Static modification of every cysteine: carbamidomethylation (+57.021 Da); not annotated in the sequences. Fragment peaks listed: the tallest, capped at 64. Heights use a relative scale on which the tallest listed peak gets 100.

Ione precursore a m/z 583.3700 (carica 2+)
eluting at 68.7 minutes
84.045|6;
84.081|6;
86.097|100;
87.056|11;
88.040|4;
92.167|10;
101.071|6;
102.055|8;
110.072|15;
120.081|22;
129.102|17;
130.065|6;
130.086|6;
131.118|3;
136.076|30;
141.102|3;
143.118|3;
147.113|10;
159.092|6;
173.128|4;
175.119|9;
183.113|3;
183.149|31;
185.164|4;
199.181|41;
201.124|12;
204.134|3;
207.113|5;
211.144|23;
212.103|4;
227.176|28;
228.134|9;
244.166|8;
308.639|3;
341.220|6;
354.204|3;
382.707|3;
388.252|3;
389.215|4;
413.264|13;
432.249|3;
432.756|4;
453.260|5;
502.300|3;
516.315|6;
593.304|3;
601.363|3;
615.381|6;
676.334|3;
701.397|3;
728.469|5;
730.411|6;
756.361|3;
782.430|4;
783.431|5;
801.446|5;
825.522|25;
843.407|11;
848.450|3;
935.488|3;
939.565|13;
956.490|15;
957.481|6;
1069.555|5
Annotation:
* 86.097 = Imm-L/I
* 199.181 = a(2)
* 183.149 = PL-CO internal
* 227.176 = b(2)
* 825.522 = y(7)
* 211.144 = PL internal
* 129.102 = y(1)-H2O
* 939.565 = y(8)
* 413.264 = y(7)++
* 87.056 = Imm-N
* 147.113 = y(1)
* 228.134 = LN internal
* 101.071 = Imm-Q
* 84.045 = Imm-Q-NH3
* 84.081 = Imm-K-NH3
* 130.086 = y(1)-NH3
* 615.381 = y(5)
* 516.315 = y(4)
* 341.220 = b(3)
* 728.469 = y(6)
* 212.103 = NP internal
* 388.252 = y(3)
Potential peptides:
1) LLNPLVQQLK (prob. 99%)
Modified residues: none | Matched intensity: 58% | Backbone bonds with an ion: 7 of 9 | Protein match: Serine/threonine-protein kinase WNK2 (Wnk2, Q3UH66) | Residues: 1904-1913 | Organism: Mus musculus | Precursor neutral mass: 1164.725 Da
Probably co-isolated: RLPWATGYAEVINAGK, charge 3, m/z 582.65; its peaks: y(2) 204.134, y(4) 389.215, y(5) 502.300, y(7) 730.411, b(7) 782.430, y(8) 801.446

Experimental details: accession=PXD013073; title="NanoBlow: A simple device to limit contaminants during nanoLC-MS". Species sampled: Mus musculus. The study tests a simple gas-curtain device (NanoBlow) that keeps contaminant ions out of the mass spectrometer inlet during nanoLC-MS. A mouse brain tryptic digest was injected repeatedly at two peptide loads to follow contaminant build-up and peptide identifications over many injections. Experimental condition: material: brain tryptic digest; dose: 100 ng peptide injected. The protein sample was treated with trypsin for digestion. Peptides were fragmented with HCD and the spectra were recorded on Q Exactive.